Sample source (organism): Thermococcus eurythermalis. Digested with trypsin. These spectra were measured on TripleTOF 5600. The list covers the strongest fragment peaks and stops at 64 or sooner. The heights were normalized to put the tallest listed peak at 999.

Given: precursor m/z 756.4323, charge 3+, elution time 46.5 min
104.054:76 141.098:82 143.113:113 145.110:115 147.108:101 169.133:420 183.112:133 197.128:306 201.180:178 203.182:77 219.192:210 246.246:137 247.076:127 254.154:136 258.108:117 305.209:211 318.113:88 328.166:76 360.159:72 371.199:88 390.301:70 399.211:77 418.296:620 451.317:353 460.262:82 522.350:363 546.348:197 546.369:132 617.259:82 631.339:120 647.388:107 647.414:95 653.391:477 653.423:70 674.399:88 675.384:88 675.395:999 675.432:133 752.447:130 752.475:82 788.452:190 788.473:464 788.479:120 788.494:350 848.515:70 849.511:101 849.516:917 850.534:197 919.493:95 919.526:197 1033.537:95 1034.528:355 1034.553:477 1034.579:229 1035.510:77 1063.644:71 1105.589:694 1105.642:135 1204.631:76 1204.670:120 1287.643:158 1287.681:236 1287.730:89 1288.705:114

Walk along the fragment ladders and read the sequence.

The precursor at m/z 756.4323, charge 3+, has a neutral mass of 2266.275 Da.

y ladder, read from the C-terminal end, beginning with water plus a proton (19.018):
y1 451.317: +432.299 = K(+304.21)
y2 522.350: +71.033 = A
y3 653.391: +131.041 = M
y4 752.475: +99.084 = V
y5 849.516: +97.041 = P
y7 1063.644: +214.128 = a gap that may be L/I + T (this step gives no order)
Step from the last y ion to MH+: 1203.64 = a gap, left open

Start at 1.007 (a proton) and follow the b series from the N-terminus:
b1 418.296: +417.289 = L/I with the terminal +304.21
b2 546.348: +128.052 = Q
b3 675.395: +129.047 = E
b4 788.479: +113.084 = L/I
b5 919.526: +131.047 = M
b6 1034.553: +115.027 = D
b7 1105.589: +71.036 = A
b8 1204.670: +99.081 = V

The steps fix [iTRAQ8plex]-LQELMDAV[214.128]PVMAK[iTRAQ8plex], where a mass stands for residues that they leave open. L stands for leucine or isoleucine, which have the same mass.

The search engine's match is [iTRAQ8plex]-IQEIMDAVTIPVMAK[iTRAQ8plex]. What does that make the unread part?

TI weighs 214.132, for the gap of 214.128.
Calculated mass 2266.289 Da; observed 2266.275 Da.

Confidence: 99%
Assignments: 451.317 = y1; 522.350 = y2; 653.391 = y3; 752.475 = y4; 849.516 = y5; 1063.644 = y7; 418.296 = b1; 546.348 = b2; 675.395 = b3; 788.479 = b4; 919.526 = b5; 1034.553 = b6; 1105.589 = b7; 1204.670 = b8; 788.452 = y12-NH3(2+); 1287.681 = b9-H2O; 390.301 = a1; 647.414 = a3; 169.133 = int. PV-CO; 197.128 = int. PV; 247.076 = int. MD; 258.108 = int. QE; 318.113 = int. MDA; 328.166 = int. PVM; 360.159 = int. IMD; 104.054 = imm(M)